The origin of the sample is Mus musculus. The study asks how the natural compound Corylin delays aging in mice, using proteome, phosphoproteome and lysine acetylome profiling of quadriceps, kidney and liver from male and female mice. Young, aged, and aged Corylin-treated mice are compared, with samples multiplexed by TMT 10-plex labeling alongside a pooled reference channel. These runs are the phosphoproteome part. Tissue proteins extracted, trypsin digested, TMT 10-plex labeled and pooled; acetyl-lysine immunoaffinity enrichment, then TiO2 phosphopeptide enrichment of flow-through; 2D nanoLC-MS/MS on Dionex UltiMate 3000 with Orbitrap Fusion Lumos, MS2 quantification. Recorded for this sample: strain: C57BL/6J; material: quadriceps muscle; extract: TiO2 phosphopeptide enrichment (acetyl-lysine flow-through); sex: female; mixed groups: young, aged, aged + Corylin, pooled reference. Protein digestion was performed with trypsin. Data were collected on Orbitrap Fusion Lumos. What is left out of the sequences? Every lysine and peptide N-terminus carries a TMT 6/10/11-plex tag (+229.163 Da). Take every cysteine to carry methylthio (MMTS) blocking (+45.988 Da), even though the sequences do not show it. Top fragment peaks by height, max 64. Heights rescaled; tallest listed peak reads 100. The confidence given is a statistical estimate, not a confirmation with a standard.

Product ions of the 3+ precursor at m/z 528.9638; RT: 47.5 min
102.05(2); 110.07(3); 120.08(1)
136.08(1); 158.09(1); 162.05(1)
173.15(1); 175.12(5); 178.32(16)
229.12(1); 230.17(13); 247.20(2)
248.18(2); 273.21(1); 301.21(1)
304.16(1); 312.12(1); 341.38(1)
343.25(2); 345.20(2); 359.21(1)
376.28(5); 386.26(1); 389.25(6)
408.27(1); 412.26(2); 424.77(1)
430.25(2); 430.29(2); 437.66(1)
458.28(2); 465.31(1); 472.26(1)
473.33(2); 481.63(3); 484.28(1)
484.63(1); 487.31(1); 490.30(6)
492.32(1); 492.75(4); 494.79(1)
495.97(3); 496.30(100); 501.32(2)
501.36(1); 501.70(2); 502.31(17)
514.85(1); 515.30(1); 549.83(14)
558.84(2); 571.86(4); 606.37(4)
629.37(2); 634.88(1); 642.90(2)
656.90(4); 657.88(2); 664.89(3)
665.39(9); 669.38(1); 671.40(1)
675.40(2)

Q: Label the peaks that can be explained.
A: 175.12 y1 | 389.25 y3 | 345.20 b1 | 458.28 b2 | 408.27 b3^2 | 158.09 y1-17 | 571.86 y8-98^2 | 492.32 b5-98^2 | 549.83 b6-98^2 | 606.37 b7-98^2 | 656.90 b8-98^2 | 430.29 a2 | 496.30 precursor-98^3 | 229.12 internal DI | 230.17 cleaved tag

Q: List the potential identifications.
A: {"DLKVS[Phospho]DITR": "fairly high, 95%"}

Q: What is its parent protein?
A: Titin (Ttn, A2ASS6), residues 17706 to 17714.

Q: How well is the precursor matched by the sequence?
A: The calculated value is m/z 528.9636, and the resulting error is +0.4 ppm.

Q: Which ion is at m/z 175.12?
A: The signal at m/z 175.12 corresponds to y1, namely the last residue (R), charge 1+.